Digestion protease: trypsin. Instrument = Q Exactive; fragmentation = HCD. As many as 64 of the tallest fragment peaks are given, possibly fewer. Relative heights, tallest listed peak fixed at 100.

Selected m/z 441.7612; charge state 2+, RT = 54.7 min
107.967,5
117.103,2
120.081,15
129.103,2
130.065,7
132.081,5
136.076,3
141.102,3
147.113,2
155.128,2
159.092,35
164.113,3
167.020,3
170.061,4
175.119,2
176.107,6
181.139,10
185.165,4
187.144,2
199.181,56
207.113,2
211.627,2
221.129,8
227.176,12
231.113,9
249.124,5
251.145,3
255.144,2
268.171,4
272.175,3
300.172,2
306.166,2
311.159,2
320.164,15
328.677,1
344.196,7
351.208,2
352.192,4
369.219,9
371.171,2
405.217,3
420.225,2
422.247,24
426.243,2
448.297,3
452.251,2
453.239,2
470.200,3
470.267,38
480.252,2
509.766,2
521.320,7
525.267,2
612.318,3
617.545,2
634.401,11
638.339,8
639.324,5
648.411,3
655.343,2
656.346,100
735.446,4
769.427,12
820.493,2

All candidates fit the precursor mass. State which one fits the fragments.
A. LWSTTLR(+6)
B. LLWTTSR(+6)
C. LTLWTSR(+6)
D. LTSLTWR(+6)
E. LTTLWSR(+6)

Candidate B, LLWTTSR(+6).

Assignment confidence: 0.99
Fragment assignments: 159.092 (W immonium), 164.113 (y1-NH3), 181.139 (y1), 199.181 (a2), 227.176 (b2), 251.145 (y2-NH3), 268.171 (y2), 272.175 (int. LW-CO), 300.172 (int. LW), 320.164 (y5-NH3^2), 328.677 (y5^2), 351.208 (y3-H2O), 352.192 (y3-NH3), 369.219 (y3), 453.239 (y4-NH3), 470.267 (y4), 638.339 (y5-H2O), 639.324 (y5-NH3), 656.346 (y5), 769.427 (y6)